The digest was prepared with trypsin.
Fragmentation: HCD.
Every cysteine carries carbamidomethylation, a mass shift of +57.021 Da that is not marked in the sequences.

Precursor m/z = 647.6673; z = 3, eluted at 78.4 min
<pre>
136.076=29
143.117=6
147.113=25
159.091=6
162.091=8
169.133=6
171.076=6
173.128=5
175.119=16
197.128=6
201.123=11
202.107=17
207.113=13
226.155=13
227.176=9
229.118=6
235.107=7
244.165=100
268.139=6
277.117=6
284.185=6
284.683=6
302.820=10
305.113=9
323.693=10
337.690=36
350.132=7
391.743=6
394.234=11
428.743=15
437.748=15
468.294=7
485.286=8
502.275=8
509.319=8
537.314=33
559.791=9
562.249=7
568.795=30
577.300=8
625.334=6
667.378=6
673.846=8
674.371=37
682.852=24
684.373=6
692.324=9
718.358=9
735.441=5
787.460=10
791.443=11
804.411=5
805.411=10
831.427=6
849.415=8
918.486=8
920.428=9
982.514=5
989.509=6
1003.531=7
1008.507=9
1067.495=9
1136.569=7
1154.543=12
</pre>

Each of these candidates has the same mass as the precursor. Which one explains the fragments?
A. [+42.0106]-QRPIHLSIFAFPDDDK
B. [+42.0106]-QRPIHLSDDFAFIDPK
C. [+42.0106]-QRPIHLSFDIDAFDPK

Result: C, [+42.0106]-QRPIHLSFDIDAFDPK. Matched fragment ions of the b and y series: 10 for A, 13 for B and 21 for C.

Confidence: probable
Assigned peaks: y1 (147.113) | b1 (171.076) | int(LS-CO) (173.128) | int(LS) (201.123) | int(SF-CO) (207.113) | y2-H2O (226.155) | int(DI) (229.118) | int(SF) (235.107) | y2 (244.165) | b5++ (337.690) | int(SFD) (350.132) | b6++ (394.234) | b7-H2O++ (428.743) | b7++ (437.748) | b8-H2O++ (502.275) | a4 (509.319) | b4 (537.314) | b9-H2O++ (559.791) | b9++ (568.795) | y5 (577.300) | b10++ (625.334) | b11-H2O++ (673.846) | b5 (674.371) | b11++ (682.852) | y6 (692.324) | b12++ (718.358) | b6 (787.460) | y7 (805.411) | b14++ (849.415) | y8 (920.428) | b8-H2O (1003.531) | y9 (1067.495) | b9 (1136.569) | y10 (1154.543)